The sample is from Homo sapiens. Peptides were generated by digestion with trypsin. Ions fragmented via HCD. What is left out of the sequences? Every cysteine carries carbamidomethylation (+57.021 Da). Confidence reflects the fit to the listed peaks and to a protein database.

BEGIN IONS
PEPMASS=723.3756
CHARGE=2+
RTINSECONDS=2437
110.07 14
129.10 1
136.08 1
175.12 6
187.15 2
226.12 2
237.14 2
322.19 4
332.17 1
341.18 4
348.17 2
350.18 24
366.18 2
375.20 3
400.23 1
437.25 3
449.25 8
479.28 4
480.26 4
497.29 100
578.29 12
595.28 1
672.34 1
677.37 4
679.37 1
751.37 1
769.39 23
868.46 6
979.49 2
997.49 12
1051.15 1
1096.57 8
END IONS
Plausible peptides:
  (ac)-GIHVEVPPAEAER: very strong
Modifications: acetylation on the N-terminus; Calculated monoisotopic mass: 1444.7310 Da; Precursor mass error: +3.9 ppm; Share of listed intensity explained: 52%; Measured neutral mass: 1444.737 Da; Residues the ladder does not order: G1-H3, P8-E10, A11-E12
Peak labels: y1 = 175.12, y3 = 375.20, y6 = 672.34, y7 = 769.39, y8 = 868.46, y9 = 997.49, y10 = 1096.57, b3 = 350.18, b4 = 449.25, b5 = 578.29, b6 = 677.37, y7-H2O = 751.37, y9-H2O = 979.49, b3-H2O = 332.17, a3 = 322.19, int. HV = 237.14, int. HVE-H2O = 348.17, int. HVE = 366.18, immonium H = 110.07